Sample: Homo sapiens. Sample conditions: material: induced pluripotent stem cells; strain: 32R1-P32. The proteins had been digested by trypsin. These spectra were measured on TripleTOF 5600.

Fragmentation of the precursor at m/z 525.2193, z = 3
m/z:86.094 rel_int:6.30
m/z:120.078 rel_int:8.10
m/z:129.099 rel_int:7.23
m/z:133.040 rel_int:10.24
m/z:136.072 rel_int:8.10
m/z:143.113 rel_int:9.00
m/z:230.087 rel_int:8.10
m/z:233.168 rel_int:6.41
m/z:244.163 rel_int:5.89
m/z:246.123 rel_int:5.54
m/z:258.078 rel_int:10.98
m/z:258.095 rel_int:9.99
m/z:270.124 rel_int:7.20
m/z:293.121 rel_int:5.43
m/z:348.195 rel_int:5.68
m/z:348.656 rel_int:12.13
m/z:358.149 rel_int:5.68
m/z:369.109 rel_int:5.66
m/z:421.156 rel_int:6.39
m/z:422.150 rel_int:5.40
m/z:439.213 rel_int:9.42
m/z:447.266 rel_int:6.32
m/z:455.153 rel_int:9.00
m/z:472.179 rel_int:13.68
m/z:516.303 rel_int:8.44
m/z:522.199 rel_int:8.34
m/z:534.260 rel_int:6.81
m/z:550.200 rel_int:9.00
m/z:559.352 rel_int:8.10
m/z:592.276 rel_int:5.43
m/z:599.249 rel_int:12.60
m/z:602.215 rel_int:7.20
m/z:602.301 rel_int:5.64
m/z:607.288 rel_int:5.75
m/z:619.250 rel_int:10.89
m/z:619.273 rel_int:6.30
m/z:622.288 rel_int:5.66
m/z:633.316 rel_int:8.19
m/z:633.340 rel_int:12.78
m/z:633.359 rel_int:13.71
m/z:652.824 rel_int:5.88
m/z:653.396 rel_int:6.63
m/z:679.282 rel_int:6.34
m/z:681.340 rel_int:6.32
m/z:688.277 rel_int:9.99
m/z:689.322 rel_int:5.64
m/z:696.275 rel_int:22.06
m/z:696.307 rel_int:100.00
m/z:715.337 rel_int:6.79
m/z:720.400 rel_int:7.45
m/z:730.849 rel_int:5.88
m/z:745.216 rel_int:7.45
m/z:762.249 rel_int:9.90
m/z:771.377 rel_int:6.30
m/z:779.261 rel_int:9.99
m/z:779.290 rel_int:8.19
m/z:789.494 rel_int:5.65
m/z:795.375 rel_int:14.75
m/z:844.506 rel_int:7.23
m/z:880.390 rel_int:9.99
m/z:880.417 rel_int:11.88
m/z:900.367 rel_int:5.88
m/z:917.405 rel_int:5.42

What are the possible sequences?
DNQNFC(cam)VPC(cam)YEK
ID confidence: 99%

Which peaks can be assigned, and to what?
- immonium F, 120.078
- y5^2, 348.656
- int. PC(cam)Y, 421.156
- int. NFC(cam), 422.150
- y3, 439.213
- b4-NH3, 455.153
- b4, 472.179
- int. PC(cam)YE, 550.200
- y4, 599.249
- b5-NH3, 602.215
- b5, 619.250
- y5-NH3, 679.282
- y5, 696.307
- b6-NH3, 762.249
- b6, 779.290
- y6, 795.375

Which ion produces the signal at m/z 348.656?
The peak at m/z 348.656 comes from y5^2, that is, the last 5 residues (PCYEK), charge 2+.